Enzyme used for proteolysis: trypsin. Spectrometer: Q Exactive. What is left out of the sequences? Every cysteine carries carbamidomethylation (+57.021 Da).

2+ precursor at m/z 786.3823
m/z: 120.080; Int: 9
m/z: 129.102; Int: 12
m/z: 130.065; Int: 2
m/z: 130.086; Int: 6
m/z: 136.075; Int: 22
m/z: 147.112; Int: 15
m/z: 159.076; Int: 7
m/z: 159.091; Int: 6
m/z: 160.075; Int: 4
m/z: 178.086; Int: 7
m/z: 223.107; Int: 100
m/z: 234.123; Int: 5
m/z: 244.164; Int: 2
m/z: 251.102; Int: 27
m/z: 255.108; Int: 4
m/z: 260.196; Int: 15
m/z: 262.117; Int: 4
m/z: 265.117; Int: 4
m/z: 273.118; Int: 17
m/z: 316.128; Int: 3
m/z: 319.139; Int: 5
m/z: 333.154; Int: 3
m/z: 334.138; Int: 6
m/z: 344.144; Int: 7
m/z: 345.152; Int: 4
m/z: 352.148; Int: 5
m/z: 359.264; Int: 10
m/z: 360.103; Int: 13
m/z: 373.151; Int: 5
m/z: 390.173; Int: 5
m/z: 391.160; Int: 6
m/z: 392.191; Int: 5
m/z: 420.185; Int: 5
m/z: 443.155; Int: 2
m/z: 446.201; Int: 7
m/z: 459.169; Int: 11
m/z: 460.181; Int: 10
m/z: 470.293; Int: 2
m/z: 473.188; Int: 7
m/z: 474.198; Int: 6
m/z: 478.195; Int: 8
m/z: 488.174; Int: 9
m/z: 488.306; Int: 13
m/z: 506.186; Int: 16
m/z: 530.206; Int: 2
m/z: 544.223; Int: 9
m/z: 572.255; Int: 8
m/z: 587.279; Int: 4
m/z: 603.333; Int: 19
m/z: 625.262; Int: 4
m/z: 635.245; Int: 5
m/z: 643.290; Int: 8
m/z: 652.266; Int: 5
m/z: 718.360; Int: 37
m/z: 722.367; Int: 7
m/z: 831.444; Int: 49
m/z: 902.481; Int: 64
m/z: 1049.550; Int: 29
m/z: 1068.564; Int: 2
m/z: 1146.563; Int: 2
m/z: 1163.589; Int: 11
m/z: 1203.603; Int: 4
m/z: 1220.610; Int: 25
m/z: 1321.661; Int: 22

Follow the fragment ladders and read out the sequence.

Precursor at m/z 786.3823 and 2+, hence neutral mass 1570.750 Da.

y series | from C-terminus | start H2O + H+ (19.018):
y1 147.112: +128.094 = K
y2 260.196: +113.084 = L/I
y3 359.264: +99.068 = V
y4 488.306: +129.042 = E
y5 603.333: +115.027 = D
y6 718.360: +115.027 = D
y7 831.444: +113.084 = L/I
y8 902.481: +71.037 = A
y9 1049.550: +147.069 = F
y10 1163.589: +114.039 = N
y11 1220.610: +57.021 = G
y12 1321.661: +101.051 = T
Subtracting the last y ion from MH+: 250.10 = a gap that could be S + Y

b series, N-terminal residue first, counted from a proton (1.007):
b2 251.102: +250.095 = a gap that could be S + Y
b3 352.148: +101.046 = T

Reading, N- to C-terminus: [gap 250.095]TGNFALDDEVLK (unresolved stretches are given as masses). L is written for L/I.

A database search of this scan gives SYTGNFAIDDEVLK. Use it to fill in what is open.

Gap 250.095 -> SY (250.095)
Peptide mass: 1570.752 Da (calculated).

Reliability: 99%
Fragment ions: imm F = 120.080; y1-H2O = 129.102; y1-NH3 = 130.086; imm Y = 136.075; y1 = 147.112; int TG = 159.076; a2 = 223.107; int NF-CO = 234.123; b2 = 251.102; int TGN-H2O = 255.108; y2 = 260.196; int NF = 262.117; int YT = 265.117; int TGN = 273.118; int GNF = 319.139; int NFA = 333.154; b3-H2O = 334.138; int IDD = 344.144; b3 = 352.148; y3 = 359.264; int DDE = 360.103; b4-H2O = 391.160; int TGNF = 420.185; int DDEV = 459.169; y4-H2O = 470.293; int IDDE = 473.188; y4 = 488.306; b5-NH3 = 506.186; y5 = 603.333; b6-H2O = 652.266; y6 = 718.360; y7 = 831.444; y8 = 902.481; y9 = 1049.550; y10-NH3 = 1146.563; y10 = 1163.589; y11 = 1220.610; y12 = 1321.661